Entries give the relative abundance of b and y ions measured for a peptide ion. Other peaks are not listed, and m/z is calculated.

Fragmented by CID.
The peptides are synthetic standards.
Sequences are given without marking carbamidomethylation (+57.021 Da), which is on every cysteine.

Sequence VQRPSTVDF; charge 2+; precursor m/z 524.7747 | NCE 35
<peaks>
    166.086   7% (y1)
    228.134   5% (b2)
    281.113   37% (y2)
    335.188   2% (b6^2)
    380.182   3% (y3)
    384.235   34% (b3)
    442.235   100% (b8^2)
    475.241   2% (y8^2)
    481.229   2% (y4)
    568.261   3% (y5)
    665.314   24% (y6)
    669.368   8% (b6)
    768.436   55% (b7)
    821.415   11% (y7)
    883.463   18% (b8)
</peaks>

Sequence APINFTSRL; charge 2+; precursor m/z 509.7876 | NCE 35
<peaks>
    169.097   10% (b2)
    282.181   8% (b3)
    288.203   3% (y2)
    375.235   15% (y3)
    396.224   12% (b4)
    425.743   8% (y7^2)
    444.240   35% (b8^2)
    474.269   100% (y8^2)
    476.283   47% (y4)
    543.293   9% (b5)
    623.351   41% (y5)
    644.340   3% (b6)
    737.394   83% (y6)
    850.478   29% (y7)
    887.473   4% (b8)
    947.531   1% (y8)
</peaks>

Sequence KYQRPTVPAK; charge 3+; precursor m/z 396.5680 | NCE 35
<peaks>
    147.113   8% (y1)
    288.666   3% (b4^2)
    315.203   5% (y3)
    384.740   6% (y7^2)
    387.716   5% (b6^2)
    437.251   5% (b7^2)
    448.769   22% (y8^2)
    485.777   3% (b8^2)
    521.296   45% (b9^2)
    530.301   100% (y9^2)
    612.372   3% (y6)
</peaks>

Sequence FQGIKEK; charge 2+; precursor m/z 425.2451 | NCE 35
<peaks>
    147.113   10% (y1)
    259.171   16% (y4^2)
    276.134   39% (b2)
    333.156   10% (b3)
    352.192   9% (b6^2)
    404.250   22% (y3)
    446.240   5% (b4)
    517.334   13% (y4)
    574.335   100% (b5)
    702.414   7% (y6)
    703.377   11% (b6)
</peaks>

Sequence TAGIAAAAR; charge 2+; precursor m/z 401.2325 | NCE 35
<peaks>
    173.092   23% (b2)
    175.119   10% (y1)
    230.114   9% (b3)
    246.156   4% (y2)
    286.679   3% (y6^2)
    315.190   37% (y7^2)
    317.193   9% (y3)
    343.198   53% (b4)
    350.709   2% (y8^2)
    388.230   27% (y4)
    414.235   10% (b5)
    459.267   100% (y5)
    485.272   5% (b6)
    556.309   3% (b7)
    572.352   4% (y6)
    627.346   2% (b8)
    629.373   67% (y7)
</peaks>

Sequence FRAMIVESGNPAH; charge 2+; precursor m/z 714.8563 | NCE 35
<peaks>
    304.177   2% (b2)
    324.167   20% (y3)
    438.210   1% (y4)
    495.231   3% (y5)
    496.255   2% (b9^2)
    506.254   3% (b4)
    553.277   4% (b10^2)
    582.263   19% (y6)
    601.803   4% (b11^2)
    619.338   16% (b5)
    637.322   5% (b12^2)
    641.322   2% (y12^2)
    718.407   3% (b6)
    810.374   10% (y8)
    847.449   33% (b7)
    923.458   4% (y9)
    934.482   6% (b8)
    991.503   8% (b9)
    1054.499   2% (y10)
    1105.546   70% (b10)
    1125.536   7% (y11)
    1273.636   100% (b12)
</peaks>

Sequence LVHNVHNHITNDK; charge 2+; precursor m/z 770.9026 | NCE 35
<peaks>
    262.140   2% (y2)
    350.219   9% (b3)
    350.698   5% (b6^2)
    376.183   7% (y3)
    464.262   10% (b4)
    476.249   2% (b8^2)
    477.230   26% (y4)
    532.791   4% (b9^2)
    563.330   24% (b5)
    583.315   5% (b10^2)
    590.314   13% (y5)
    596.297   8% (y10^2)
    640.336   7% (b11^2)
    664.826   100% (y11^2)
    697.850   60% (b12^2)
    700.389   17% (b6)
    714.361   7% (y12^2)
    727.373   15% (y6)
    814.432   15% (b7)
    841.416   21% (y7)
    951.491   14% (b8)
    978.475   46% (y8)
    1064.575   34% (b9)
    1077.544   17% (y9)
    1165.623   5% (b10)
    1191.587   24% (y10)
    1279.665   4% (b11)
    1328.645   4% (y11)
    1394.692   2% (b12)
</peaks>

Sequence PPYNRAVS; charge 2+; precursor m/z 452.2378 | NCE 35
<peaks>
    195.113   3% (b2)
    314.664   4% (b5^2)
    350.182   10% (b6^2)
    355.185   2% (y6^2)
    358.176   3% (b3)
    399.716   58% (b7^2)
    403.711   100% (y7^2)
    432.257   4% (y4)
    546.299   9% (y5)
    628.320   2% (b5)
    699.357   2% (b6)
    709.363   18% (y6)
    798.426   3% (b7)
    806.416   58% (y7)
</peaks>

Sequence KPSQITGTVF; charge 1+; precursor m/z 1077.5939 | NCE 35
<peaks>
    313.187   1% (b3)
    441.246   2% (b4)
    524.271   2% (y5)
    554.330   15% (b5)
    637.356   4% (y6)
    655.377   11% (b6)
    712.399   8% (b7)
    765.414   4% (y7)
    813.446   25% (b8)
    852.446   3% (y8)
    912.515   100% (b9)
    949.499   6% (y9)
</peaks>

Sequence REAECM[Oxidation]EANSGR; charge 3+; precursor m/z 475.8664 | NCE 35
<peaks>
    175.119   4% (y1)
    217.111   5% (y4^2)
    232.140   5% (y2)
    243.619   4% (b4^2)
    252.630   4% (y5^2)
    286.151   2% (b2)
    317.151   5% (y6^2)
    319.172   19% (y3)
    323.634   2% (b5^2)
    357.188   9% (b3)
    390.669   19% (y7^2)
    397.152   24% (b6^2)
    433.215   79% (y4)
    461.673   100% (b7^2)
    470.684   14% (y8^2)
    486.231   28% (b4)
    497.192   70% (b8^2)
    504.252   48% (y5)
    535.206   6% (y9^2)
    554.213   9% (b9^2)
    570.724   5% (y10^2)
    597.729   5% (b10^2)
    626.240   2% (b11^2)
    633.295   33% (y6)
    635.245   3% (y11^2)
    646.261   21% (b5)
    780.331   8% (y7)
    793.297   6% (b6)
    922.339   4% (b7)
    993.376   1% (b8)
</peaks>

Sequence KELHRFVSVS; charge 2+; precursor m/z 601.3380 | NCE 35
<peaks>
    205.118   1% (y2)
    258.145   3% (b2)
    292.150   2% (y3)
    371.229   4% (b3)
    391.219   3% (y4)
    406.232   3% (b6^2)
    416.227   2% (y7^2)
    455.767   31% (b7^2)
    472.769   6% (y8^2)
    499.283   25% (b8^2)
    508.288   10% (b4)
    537.291   12% (y9^2)
    538.287   2% (y5)
    548.817   100% (b9^2)
    664.389   5% (b5)
    694.388   10% (y6)
    811.457   5% (b6)
    831.447   14% (y7)
    910.526   11% (b7)
    944.531   19% (y8)
    997.558   2% (b8)
    1073.574   13% (y9)
    1096.626   1% (b9)
</peaks>

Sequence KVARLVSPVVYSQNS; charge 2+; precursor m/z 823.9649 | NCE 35
<peaks>
    348.151   4% (y3)
    435.183   10% (y4)
    455.309   3% (b4)
    475.811   2% (b9^2)
    525.345   9% (b10^2)
    568.393   5% (b5)
    598.247   24% (y5)
    606.877   11% (b11^2)
    650.393   10% (b12^2)
    667.461   57% (b6)
    674.865   4% (y12^2)
    697.315   14% (y6)
    710.383   2% (y13^2)
    714.422   26% (b13^2)
    754.493   28% (b7)
    759.917   4% (y14^2)
    771.444   38% (b14^2)
    796.384   3% (y7)
    851.546   1% (b8)
    893.436   30% (y8)
    950.615   35% (b9)
    980.468   29% (y9)
    1049.683   100% (b10)
    1079.537   1% (y10)
    1212.746   51% (b11)
    1299.778   10% (b12)
    1348.722   1% (y12)
    1419.759   5% (y13)
    1427.837   3% (b13)
    1518.828   2% (y14)
</peaks>

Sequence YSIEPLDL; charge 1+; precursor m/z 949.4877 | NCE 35
<peaks>
    360.213   2% (y3)
    457.266   100% (y4)
    493.229   8% (b4)
    586.308   10% (y5)
    590.282   2% (b5)
    699.392   5% (y6)
    703.366   15% (b6)
    818.393   41% (b7)
</peaks>

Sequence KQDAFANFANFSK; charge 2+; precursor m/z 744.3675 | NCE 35
<peaks>
    234.145   14% (y2)
    257.161   16% (b2)
    331.169   2% (b6^2)
    357.184   2% (y6^2)
    372.188   31% (b3)
    381.213   21% (y3)
    388.190   4% (b7^2)
    414.206   4% (y7^2)
    443.225   12% (b4)
    449.725   2% (y8^2)
    461.725   5% (b8^2)
    495.256   33% (y4)
    497.243   4% (b9^2)
    523.259   4% (y9^2)
    554.265   5% (b10^2)
    558.777   2% (y10^2)
    566.293   51% (y5)
    590.293   22% (b5)
    616.291   15% (y11^2)
    627.799   15% (b11^2)
    661.330   26% (b6)
    671.315   46% (b12^2)
    680.320   23% (y12^2)
    713.362   63% (y6)
    775.373   12% (b7)
    827.405   67% (y7)
    898.442   100% (y8)
    922.442   26% (b8)
    993.479   30% (b9)
    1045.510   79% (y9)
    1107.522   23% (b10)
    1116.547   74% (y10)
    1231.574   88% (y11)
    1254.590   25% (b11)
    1341.622   30% (b12)
    1359.633   52% (y12)
</peaks>